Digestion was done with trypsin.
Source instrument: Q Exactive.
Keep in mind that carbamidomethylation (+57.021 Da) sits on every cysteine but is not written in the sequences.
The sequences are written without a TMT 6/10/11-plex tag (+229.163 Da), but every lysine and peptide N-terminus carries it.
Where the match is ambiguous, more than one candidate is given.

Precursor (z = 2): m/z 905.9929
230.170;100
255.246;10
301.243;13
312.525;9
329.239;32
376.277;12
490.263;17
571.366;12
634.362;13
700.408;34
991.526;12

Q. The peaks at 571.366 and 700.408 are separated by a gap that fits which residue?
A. The gap amounts to 129.042; the matching residue is glutamate (E) at residue mass 129.043.

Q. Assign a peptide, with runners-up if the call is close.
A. VLEEYQSVEEK (near certain, 99%)

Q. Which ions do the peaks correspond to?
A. 230.170 intact tag; 301.243 a1; 329.239 b1; 376.277 y1; 571.366 b3; 634.362 y3; 700.408 b4; 991.526 b6

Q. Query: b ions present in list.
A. b1, b3, b4 and b6.

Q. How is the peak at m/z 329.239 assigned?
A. m/z 329.239 corresponds to b1, i.e. the first residue (V), charge 1+.

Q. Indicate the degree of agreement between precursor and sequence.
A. theoretical_mz=905.9956; error=-2.9 ppm.

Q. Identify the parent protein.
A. Tropomyosin alpha-1 chain isoform X18 (tpm1, A0AB32TJD6), residues 60 to 70.